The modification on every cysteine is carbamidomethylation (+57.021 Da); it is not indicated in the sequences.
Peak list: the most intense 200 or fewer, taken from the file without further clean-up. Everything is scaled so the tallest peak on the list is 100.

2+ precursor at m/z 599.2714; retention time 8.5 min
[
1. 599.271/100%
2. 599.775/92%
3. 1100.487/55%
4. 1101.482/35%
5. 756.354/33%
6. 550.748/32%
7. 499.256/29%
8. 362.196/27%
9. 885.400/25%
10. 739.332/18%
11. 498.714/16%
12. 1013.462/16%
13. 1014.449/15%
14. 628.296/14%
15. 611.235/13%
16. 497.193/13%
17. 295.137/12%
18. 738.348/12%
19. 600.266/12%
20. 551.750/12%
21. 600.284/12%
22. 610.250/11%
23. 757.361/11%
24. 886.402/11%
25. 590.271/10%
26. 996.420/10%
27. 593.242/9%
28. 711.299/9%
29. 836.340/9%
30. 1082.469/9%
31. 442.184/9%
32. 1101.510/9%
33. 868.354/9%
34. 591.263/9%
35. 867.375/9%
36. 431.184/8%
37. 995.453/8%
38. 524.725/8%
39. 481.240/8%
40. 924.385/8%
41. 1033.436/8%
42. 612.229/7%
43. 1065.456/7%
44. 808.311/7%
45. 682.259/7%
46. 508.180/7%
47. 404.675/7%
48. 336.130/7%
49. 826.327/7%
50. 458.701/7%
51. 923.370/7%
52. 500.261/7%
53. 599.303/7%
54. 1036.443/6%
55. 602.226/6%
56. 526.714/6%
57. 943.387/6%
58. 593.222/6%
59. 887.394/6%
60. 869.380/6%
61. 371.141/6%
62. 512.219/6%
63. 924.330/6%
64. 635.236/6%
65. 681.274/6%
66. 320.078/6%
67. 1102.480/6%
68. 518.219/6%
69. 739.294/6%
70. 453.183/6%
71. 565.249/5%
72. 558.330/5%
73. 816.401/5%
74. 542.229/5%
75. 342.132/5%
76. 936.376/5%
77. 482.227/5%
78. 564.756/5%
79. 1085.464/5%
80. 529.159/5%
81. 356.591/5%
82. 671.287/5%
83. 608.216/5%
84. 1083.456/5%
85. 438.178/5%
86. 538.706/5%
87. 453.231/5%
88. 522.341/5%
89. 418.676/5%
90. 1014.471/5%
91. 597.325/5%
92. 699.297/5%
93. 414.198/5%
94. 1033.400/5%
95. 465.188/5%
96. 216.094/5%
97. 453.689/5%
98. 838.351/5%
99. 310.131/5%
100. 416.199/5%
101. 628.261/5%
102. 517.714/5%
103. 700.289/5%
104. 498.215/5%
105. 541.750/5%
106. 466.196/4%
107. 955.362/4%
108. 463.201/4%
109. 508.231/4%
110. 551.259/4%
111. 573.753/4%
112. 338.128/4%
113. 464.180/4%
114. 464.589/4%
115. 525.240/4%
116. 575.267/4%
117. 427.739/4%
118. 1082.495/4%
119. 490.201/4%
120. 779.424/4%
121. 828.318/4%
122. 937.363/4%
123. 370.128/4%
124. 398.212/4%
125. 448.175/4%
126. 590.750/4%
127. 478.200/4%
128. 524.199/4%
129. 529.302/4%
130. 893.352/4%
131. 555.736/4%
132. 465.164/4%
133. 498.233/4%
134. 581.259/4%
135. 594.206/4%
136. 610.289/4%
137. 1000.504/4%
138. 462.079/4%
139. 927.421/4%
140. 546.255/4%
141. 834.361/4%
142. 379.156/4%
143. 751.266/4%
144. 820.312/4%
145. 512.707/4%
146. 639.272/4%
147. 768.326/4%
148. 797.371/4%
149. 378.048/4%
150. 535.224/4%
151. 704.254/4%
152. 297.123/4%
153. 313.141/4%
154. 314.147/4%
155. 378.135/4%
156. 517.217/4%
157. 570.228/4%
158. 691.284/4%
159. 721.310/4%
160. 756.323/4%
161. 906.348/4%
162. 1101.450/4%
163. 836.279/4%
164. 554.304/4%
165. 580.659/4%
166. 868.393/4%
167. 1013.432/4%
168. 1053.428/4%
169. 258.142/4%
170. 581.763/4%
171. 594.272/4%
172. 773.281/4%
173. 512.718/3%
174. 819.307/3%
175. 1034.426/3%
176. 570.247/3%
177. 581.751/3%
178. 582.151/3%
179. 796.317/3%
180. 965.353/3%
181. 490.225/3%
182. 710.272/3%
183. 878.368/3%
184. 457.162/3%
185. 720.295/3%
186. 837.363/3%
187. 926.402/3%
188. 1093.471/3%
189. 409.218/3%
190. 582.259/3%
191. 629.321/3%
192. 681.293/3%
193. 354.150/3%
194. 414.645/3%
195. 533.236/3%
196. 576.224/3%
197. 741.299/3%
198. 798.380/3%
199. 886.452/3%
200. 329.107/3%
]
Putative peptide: PSQEQEHSQK, 99%
PTMs: none
Error: -11.6 ppm
Cleavages seen: 8 of 9
Ion assignments:
precursor++: 599.27
precursor++ isotope: 599.78
y9: 1100.49
y9 isotope: 1101.48
y6: 756.35
y9++: 550.75
y4: 499.26
y3: 362.20
y7: 885.40
y6-NH3: 739.33
y8-NH3++: 498.71
y8: 1013.46
y5: 628.30
b3-H2O: 295.14
y6-H2O: 738.35
y6 isotope: 757.36
y7 isotope: 886.40
precursor-H2O++: 590.27
y8-NH3: 996.42
b7: 836.34
y9-H2O: 1082.47
b4: 442.18
y7-NH3: 868.35
y7-H2O: 867.38
y8-H2O: 995.45
y4-H2O: 481.24
b9-H2O: 1033.44
b6-NH3: 682.26
b8: 923.37
y4 isotope: 500.26
b6-H2O: 681.27
y9 2nd isotope: 1102.48
b9-NH3++ isotope: 518.22
b8-H2O++: 453.18
y9-NH3++: 542.23
y4-NH3: 482.23
a6: 671.29
y9-NH3: 1083.46
b7++: 418.68
y8 isotope: 1014.47
b6: 699.30
int. SQ: 216.09
b8-H2O++ isotope: 453.69
b9-NH3++: 517.71
y9-H2O++: 541.75
precursor-NH3++: 590.75
y8-H2O++: 498.23
y5-H2O: 610.29
b3: 313.14
b9-H2O++: 517.22
b8-NH3: 906.35
y2-NH3: 258.14
b7-NH3: 819.31
b5: 570.25

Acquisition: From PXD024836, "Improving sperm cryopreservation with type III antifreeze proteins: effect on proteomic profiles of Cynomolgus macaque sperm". The sample: organism: Macaca fascicularis; material: sperm. For digestion, trypsin was used. The instrument in this experiment was timsTOF Pro.